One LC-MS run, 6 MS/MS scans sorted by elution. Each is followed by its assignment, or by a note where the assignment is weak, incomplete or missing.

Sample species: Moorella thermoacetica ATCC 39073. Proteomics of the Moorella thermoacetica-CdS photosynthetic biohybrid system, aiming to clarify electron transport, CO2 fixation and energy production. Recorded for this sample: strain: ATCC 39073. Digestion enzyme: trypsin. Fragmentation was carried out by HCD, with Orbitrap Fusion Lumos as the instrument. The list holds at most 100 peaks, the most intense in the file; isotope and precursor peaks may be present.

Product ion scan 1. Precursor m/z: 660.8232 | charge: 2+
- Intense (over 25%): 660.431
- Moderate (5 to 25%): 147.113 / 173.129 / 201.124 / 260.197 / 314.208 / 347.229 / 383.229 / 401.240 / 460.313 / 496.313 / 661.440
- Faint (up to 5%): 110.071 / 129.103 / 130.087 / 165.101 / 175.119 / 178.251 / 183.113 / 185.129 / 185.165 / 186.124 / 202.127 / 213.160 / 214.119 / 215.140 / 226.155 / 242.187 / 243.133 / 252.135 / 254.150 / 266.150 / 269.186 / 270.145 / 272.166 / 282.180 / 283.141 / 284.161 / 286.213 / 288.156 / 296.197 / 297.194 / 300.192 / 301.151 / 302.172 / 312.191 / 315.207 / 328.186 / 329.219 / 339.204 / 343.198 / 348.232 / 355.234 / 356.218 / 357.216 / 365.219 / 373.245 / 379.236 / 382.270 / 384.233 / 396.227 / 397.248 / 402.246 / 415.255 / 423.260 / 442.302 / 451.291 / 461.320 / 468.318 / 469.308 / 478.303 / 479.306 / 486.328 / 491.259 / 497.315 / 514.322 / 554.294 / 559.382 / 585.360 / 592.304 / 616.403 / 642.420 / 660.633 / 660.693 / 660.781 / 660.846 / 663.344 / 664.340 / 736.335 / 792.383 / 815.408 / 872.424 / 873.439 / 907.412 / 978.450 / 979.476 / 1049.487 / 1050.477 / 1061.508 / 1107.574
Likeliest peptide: GTIAADEATGATSR, probability 90%
Assignments:
175.119,y(1)
491.259,y(5)
592.304,y(6)
663.344,y(7)
792.383,y(8)
907.412,y(9)
978.450,y(10)
1049.487,y(11)
343.198,b(4)
254.150,b(3)-H2O
396.227,b(5)-H2O

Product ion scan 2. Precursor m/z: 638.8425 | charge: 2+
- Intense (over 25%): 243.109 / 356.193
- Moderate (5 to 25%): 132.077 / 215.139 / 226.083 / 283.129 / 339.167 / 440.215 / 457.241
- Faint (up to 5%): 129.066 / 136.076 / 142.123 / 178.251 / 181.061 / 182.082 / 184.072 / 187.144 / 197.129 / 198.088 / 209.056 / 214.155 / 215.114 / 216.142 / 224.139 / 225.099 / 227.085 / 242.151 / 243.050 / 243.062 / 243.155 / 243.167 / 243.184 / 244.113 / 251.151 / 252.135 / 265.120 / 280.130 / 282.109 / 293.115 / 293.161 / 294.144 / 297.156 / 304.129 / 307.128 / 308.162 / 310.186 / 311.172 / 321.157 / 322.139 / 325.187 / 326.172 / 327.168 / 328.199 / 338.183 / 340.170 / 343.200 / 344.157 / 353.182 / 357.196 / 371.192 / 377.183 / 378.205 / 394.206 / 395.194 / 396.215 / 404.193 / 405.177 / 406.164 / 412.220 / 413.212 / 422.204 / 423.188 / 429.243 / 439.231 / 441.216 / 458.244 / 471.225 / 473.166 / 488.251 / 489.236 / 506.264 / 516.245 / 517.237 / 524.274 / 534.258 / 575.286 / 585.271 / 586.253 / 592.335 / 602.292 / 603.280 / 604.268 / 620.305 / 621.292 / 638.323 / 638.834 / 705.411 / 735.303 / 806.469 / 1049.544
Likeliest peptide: INDQTLTGTVSK, probability 60%; else another sequence or form, probability 40%
Assignments:
592.335,y(6)
705.411,y(7)
806.469,y(8)
1049.544,y(10)
471.225,b(4)

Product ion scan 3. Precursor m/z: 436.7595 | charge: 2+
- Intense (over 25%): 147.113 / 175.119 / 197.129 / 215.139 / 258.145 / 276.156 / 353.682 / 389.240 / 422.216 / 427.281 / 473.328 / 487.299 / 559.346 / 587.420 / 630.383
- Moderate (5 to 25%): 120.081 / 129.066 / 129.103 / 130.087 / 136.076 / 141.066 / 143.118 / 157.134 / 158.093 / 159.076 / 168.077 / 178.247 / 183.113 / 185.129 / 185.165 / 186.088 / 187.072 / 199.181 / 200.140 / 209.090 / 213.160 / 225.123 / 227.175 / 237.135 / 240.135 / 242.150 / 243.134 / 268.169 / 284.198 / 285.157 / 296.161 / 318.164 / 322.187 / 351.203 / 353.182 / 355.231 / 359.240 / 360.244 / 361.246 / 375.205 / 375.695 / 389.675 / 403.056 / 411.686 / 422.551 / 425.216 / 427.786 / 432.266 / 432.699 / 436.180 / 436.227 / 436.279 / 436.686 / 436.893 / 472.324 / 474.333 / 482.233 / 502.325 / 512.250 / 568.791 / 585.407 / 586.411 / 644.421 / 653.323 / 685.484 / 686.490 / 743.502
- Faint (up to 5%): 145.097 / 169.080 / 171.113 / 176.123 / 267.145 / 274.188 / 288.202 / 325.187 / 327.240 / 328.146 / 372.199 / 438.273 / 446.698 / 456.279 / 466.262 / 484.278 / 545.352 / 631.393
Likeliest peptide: ELAGLLEK, probability 99%
Assignments:
147.113,y(1)
276.156,y(2)
389.240,y(3)
502.325,y(4)
559.346,y(5)
630.383,y(6)
243.134,b(2)
484.278,b(5)
129.103,y(1)-H2O
130.087,y(1)-NH3
258.145,y(2)-H2O
225.123,b(2)-H2O
296.161,b(3)-H2O
353.182,b(4)-H2O
466.262,b(5)-H2O
215.139,a(2)
456.279,a(5)
242.150,internal-LAG
284.198,internal-GLL
Apparently also in the isolation window: QGVIIALR (2+, m/z 435.28): y(1) 175.119, b(2) 186.088, b(3) 285.157, y(2) 288.202, y(3) 359.240, y(4) 472.324, y(5) 585.407

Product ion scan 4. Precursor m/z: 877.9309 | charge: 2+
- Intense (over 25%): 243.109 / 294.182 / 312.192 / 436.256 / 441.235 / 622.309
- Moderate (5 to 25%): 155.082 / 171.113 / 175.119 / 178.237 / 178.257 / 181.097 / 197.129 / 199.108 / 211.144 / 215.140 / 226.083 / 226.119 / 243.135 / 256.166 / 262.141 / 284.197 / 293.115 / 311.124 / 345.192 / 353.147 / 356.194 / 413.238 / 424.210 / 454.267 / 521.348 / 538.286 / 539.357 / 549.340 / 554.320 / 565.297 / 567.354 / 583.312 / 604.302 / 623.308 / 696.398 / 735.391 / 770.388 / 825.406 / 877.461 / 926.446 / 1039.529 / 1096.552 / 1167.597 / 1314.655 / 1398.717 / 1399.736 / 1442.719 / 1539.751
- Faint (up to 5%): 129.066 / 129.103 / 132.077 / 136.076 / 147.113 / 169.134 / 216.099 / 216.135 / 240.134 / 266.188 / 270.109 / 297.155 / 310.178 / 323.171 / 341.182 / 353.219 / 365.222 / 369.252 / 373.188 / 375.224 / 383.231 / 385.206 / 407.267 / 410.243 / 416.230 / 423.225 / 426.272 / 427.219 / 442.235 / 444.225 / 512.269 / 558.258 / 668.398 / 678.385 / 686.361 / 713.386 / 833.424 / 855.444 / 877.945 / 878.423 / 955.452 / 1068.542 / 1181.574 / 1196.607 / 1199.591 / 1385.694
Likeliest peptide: TNPGAFAGLTGTEYLDK, probability 90%
Assignments:
147.113,y(1)
262.141,y(2)
375.224,y(3)
538.286,y(4)
825.406,y(7)
926.446,y(8)
1039.529,y(9)
1096.552,y(10)
1167.597,y(11)
1314.655,y(12)
1385.694,y(13)
1442.719,y(14)
1539.751,y(15)
770.388,y(15)(2+)
216.099,b(2)
129.103,y(1)-H2O
353.147,b(4)-NH3
136.076,immonium Y

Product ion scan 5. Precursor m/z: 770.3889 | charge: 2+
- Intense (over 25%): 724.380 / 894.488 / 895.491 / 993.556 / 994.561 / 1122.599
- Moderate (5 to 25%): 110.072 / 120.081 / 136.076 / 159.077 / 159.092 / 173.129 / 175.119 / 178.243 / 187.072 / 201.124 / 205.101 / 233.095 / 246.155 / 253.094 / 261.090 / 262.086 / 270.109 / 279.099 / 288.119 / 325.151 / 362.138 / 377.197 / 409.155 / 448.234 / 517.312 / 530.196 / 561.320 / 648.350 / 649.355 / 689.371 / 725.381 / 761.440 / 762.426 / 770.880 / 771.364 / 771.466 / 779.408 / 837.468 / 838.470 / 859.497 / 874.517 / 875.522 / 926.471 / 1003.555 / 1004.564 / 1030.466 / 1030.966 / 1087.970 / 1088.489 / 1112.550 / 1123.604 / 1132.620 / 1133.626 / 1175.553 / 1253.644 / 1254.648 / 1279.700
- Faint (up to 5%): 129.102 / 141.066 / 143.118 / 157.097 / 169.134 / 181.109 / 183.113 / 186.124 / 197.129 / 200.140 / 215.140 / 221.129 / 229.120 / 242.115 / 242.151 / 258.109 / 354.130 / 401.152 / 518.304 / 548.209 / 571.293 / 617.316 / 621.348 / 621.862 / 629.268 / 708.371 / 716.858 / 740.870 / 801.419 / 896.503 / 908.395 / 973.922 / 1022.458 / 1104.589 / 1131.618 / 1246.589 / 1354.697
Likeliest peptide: M(+15.99)NFQELIMTLQR, probability 90%
Assignments:
175.119,y(1)
517.312,y(4)
648.350,y(5)
761.440,y(6)
874.517,y(7)
1003.555,y(8)
1131.618,y(9)
262.086,b(2)
409.155,b(3)
120.081,immonium F
649.355,y(5) M+1
Apparently also in the isolation window: GETMEVGLYLAMAR (2+, m/z 770.87): b(2) 187.072, y(2) 246.155, b(3) 288.119, y(3) 377.197, y(4) 448.234, y(5) 561.320, y(6) 724.380, y(7) 837.468, y(8) 894.488, y(9) 993.556, y(10) 1122.599, y(11) 1253.644

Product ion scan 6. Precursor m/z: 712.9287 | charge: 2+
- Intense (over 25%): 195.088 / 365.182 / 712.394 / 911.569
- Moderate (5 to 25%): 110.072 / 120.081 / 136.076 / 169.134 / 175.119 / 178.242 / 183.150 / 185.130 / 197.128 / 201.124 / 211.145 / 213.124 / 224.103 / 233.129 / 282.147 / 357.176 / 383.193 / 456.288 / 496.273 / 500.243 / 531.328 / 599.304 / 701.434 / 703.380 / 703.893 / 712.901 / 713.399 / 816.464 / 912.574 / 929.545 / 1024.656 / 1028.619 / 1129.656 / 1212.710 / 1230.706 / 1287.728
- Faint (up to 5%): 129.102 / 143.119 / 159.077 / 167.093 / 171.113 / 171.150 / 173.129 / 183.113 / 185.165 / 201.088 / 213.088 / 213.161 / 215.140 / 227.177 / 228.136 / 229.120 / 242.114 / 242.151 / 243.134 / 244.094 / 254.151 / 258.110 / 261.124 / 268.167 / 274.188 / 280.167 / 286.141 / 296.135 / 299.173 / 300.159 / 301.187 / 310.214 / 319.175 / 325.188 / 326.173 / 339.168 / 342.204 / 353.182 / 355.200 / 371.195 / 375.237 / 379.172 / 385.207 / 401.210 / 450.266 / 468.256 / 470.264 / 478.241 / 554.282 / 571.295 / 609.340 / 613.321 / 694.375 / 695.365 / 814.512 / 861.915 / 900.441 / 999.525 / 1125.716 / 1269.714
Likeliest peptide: (+42.01)-VASTLPIGILVSGR, probability 99%
Assignments:
175.119,y(1)
319.175,y(3)
531.328,y(5)
701.434,y(7)
814.512,y(8)
911.569,y(9)
456.288,y(9)(2+)
1024.656,y(10)
1125.716,y(11)
213.124,b(2)
300.159,b(3)
401.210,b(4)
282.147,b(3)-H2O
383.193,b(4)-H2O
496.273,b(5)-H2O
185.130,a(2)
268.167,internal-PIG
912.574,y(9) M+1